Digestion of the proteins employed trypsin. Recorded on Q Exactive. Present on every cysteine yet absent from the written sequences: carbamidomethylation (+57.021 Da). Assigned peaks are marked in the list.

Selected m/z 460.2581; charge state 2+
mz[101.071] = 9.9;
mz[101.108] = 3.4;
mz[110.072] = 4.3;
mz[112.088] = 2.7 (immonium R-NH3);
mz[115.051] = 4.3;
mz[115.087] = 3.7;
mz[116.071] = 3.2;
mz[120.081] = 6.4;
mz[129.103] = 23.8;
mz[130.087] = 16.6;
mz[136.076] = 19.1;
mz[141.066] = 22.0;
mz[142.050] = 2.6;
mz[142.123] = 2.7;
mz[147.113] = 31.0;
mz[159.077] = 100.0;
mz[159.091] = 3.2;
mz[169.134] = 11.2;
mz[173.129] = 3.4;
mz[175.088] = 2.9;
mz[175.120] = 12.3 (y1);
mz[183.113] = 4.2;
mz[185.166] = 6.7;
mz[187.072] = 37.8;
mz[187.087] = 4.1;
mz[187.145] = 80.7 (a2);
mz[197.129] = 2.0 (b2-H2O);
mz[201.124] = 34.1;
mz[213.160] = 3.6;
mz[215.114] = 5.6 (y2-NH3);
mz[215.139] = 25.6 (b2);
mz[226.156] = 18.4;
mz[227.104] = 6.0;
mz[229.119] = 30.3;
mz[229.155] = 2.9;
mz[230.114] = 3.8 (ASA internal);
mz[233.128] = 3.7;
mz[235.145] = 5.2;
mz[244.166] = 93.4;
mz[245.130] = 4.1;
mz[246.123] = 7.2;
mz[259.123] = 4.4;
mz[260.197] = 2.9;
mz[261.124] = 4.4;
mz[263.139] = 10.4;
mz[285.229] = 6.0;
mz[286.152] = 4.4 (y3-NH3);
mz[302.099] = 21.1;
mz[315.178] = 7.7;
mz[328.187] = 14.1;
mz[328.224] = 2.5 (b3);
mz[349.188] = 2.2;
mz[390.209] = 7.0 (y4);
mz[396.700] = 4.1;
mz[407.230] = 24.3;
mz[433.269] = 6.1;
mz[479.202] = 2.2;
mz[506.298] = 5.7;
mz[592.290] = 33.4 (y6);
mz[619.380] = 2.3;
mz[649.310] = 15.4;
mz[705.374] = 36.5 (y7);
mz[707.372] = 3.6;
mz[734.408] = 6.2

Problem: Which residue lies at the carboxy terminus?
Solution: R (arginine).

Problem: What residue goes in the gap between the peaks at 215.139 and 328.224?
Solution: For a gap of 113.085, the match is leucine or isoleucine (L/I), with residue mass 113.084.

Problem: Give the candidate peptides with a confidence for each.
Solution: TLLMASAGR
Confidence in the match: strong, 95%
Probably co-isolated: DADIVYPK, charge 2, m/z 460.74; its peaks: y1 147.113, b2 187.072, y2 244.166, b3 302.099, y3 407.230, y4 506.298, y5 619.380, y6 734.408